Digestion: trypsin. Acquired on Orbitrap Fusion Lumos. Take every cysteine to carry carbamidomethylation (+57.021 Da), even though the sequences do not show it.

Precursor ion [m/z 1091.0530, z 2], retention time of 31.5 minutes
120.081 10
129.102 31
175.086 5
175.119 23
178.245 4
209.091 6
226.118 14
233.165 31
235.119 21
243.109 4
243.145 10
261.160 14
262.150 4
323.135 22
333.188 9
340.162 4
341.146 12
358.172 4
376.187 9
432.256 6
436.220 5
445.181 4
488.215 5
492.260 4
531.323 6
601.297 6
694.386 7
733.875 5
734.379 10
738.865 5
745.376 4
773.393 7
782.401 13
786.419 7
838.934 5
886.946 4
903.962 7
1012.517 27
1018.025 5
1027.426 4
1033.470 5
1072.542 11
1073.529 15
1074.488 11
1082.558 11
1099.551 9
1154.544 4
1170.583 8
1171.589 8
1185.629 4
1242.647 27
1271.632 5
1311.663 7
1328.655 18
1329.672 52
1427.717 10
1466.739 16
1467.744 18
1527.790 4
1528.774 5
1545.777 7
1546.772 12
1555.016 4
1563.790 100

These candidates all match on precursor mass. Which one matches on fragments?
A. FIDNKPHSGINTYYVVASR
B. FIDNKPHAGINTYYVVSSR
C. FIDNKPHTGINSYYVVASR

A, peptide FIDNKPHSGINTYYVVASR. Matched ions (b and y): 16 for A, 9 for B and 14 for C.

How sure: confident, 99%
Peaks accounted for: [(120.081, "immonium F"), (175.119, "y1"), (233.165, "a2"), (235.119, "internal-PH"), (243.145, "internal-NK"), (261.160, "b2"), (262.150, "y2"), (333.188, "y3"), (358.172, "b3-H2O"), (376.187, "b3"), (432.256, "y4"), (492.260, "internal-PHSGI"), (531.323, "y5"), (601.297, "b5-NH3"), (694.386, "y6"), (733.875, "y13^2+"), (734.379, "y13^2+ isotope"), (773.393, "y14-H2O^2+"), (782.401, "y14^2+"), (1072.542, "y9"), (1185.629, "y10"), (1242.647, "y11"), (1311.663, "y12-H2O"), (1329.672, "y12"), (1466.739, "y13"), (1467.744, "y13 isotope"), (1545.777, "y14-H2O"), (1546.772, "y14-NH3"), (1563.790, "y14")]